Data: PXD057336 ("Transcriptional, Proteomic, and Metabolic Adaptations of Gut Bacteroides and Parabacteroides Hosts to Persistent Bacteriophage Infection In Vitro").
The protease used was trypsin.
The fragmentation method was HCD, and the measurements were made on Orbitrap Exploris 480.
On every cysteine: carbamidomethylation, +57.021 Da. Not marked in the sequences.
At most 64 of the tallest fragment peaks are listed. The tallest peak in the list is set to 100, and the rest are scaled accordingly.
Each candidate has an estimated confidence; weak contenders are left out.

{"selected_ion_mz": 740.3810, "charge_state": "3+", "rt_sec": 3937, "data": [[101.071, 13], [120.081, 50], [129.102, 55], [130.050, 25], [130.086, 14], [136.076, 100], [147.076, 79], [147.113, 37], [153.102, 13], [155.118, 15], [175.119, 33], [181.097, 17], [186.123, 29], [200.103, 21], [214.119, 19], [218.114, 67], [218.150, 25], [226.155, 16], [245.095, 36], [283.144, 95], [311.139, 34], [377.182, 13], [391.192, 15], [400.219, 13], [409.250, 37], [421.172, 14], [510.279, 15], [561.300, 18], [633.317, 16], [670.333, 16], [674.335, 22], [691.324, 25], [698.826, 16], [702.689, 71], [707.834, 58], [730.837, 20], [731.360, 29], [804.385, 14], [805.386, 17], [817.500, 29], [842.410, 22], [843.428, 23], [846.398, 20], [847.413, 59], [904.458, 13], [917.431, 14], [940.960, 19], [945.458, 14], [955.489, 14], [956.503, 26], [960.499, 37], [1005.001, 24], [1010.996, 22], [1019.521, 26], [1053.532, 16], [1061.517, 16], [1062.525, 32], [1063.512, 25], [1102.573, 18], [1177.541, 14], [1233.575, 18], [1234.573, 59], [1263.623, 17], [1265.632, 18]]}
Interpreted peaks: [(147.113, "y1"), (218.150, "y2"), (817.500, "y7"), (409.250, "y7 2+"), (510.279, "y9 2+"), (1263.623, "y11"), (940.960, "y16 2+"), (1005.001, "y17 2+"), (670.333, "y17 3+"), (1053.532, "y18 2+"), (702.689, "y18 3+"), (843.428, "b7"), (129.102, "y1-H2O"), (130.086, "y1-NH3"), (101.071, "imm. Q"), (120.081, "imm. F")]
Putative peptide: LPKDNQFLEDSDPNKFIAK 0.99
PTMs: none
Elemental formula: C100H155N25O32
Explained intensity: 25%
Cleavages seen: 9 of 18
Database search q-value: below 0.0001
Protein's organism: Bacteroides intestinalis
Order not fixed by the main ion series: D4-F7, E9-D10, S11-D12, P13-I17
Apparently also in the isolation window: AGYEVIGVSVDNEK, 2+, precursor 740.37. Ions: b4 421.172, y6 691.324, y8 847.413, y9 960.499